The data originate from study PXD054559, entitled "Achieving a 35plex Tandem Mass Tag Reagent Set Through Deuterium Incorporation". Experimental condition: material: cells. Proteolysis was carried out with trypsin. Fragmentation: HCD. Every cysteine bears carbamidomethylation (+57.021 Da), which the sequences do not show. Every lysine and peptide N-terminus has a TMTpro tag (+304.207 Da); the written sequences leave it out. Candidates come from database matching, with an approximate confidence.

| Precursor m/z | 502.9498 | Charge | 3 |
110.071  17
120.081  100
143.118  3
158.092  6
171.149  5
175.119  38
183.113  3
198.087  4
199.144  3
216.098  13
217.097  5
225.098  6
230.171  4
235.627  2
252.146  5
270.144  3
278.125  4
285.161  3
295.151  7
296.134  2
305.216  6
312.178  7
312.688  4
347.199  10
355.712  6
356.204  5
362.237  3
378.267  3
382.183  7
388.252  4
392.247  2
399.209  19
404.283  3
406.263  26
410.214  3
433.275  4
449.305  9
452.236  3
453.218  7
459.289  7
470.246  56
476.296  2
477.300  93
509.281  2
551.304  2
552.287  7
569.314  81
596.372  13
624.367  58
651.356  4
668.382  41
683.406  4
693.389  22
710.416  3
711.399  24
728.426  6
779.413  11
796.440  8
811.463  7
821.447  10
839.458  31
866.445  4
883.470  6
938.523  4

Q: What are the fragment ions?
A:
Imm-H: 110.071
Imm-F: 120.081
y1-NH3: 158.092
internal VV-CO: 171.149
y1: 175.119
internal SQ-H2O: 198.087
internal VV: 199.144
internal SQ: 216.098
internal SH: 225.098
y4++: 235.627
internal ASH-H2O: 278.125
y5++: 285.161
y2-NH3: 295.151
internal ASH: 296.134
tag ion: 305.216
y2: 312.178
a1: 378.267
y3-NH3: 382.183
y3: 399.209
b1: 406.263
a2: 449.305
y4-H2O: 452.236
y4-NH3: 453.218
b2-H2O: 459.289
y4: 470.246
b2: 477.300
y5-NH3: 552.287
y5: 569.314
a3: 596.372
b3: 624.367
y6-NH3: 651.356
y6: 668.382
a4: 683.406
b4-H2O: 693.389
b4: 711.399
y7-NH3: 779.413
y7: 796.440
a5: 811.463
b5-H2O: 821.447
b5: 839.458
y8-NH3: 866.445
y8: 883.470
b6: 938.523

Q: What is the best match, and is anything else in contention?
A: TAFSQVVASHR
Certainty: 99%

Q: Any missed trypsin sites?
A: Missed cleavages: none.